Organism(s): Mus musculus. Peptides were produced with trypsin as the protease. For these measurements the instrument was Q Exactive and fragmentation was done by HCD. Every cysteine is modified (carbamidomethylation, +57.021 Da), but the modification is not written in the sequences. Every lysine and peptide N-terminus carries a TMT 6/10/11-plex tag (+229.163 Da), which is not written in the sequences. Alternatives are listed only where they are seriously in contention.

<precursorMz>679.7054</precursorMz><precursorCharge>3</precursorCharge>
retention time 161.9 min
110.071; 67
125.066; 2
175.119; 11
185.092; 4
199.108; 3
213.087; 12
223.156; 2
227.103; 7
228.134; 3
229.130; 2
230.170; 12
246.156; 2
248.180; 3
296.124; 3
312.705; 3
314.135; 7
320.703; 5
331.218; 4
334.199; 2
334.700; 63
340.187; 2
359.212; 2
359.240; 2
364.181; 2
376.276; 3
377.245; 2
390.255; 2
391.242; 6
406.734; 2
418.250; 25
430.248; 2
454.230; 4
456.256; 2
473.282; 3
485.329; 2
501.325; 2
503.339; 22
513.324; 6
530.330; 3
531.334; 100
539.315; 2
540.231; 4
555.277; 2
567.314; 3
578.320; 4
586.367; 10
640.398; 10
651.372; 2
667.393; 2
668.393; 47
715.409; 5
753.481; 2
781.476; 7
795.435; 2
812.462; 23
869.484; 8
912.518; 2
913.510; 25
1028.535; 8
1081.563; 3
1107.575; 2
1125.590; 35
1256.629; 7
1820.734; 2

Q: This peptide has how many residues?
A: The peptide has 16 residues.

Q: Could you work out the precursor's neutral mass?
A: Subtract 1.00728 from the m/z and multiply the result by 3: 2036.094 Da.

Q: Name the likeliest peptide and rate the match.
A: {"TSIHIMPDTPEINLAR": "confident"}

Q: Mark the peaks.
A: y1 (175.12), y2 (246.16), y3 (359.24), y4 (473.28), y5 (586.37), y6 (715.41), y7 (812.46), y7^2 (406.73), y8 (913.51), y9 (1028.54), y10 (1125.59), y11 (1256.63), b1 (331.22), b2 (418.25), b3 (531.33), b4 (668.39), b4^2 (334.70), b5 (781.48), b5^2 (391.24), b6 (912.52), y2-NH3 (229.13), y4-NH3 (456.26), y7-NH3 (795.44), y10-H2O (1107.58), b3-H2O (513.32), a2 (390.26), a3 (503.34), a4 (640.40), a5 (753.48), int PD-CO (185.09), int TP (199.11), int PD (213.09), int PE (227.10), int IN (228.13), int PDT-H2O (296.12), int PDT (314.14), int PEI (340.19), int PEIN (454.23), int PDTPE (540.23), int PEINL (567.31), imm. H (110.07), whole tag (230.17)

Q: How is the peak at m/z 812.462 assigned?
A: The m/z 812.462 peak is y7, meaning the last 7 residues (PEINLAR), charge 1+.

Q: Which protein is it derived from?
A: Nebulin (Neb, A0A571BF58), residues 4671 to 4686.

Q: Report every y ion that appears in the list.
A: y1, y2, y3, y4, y5, y6, y7, y8, y9, y10 and y11.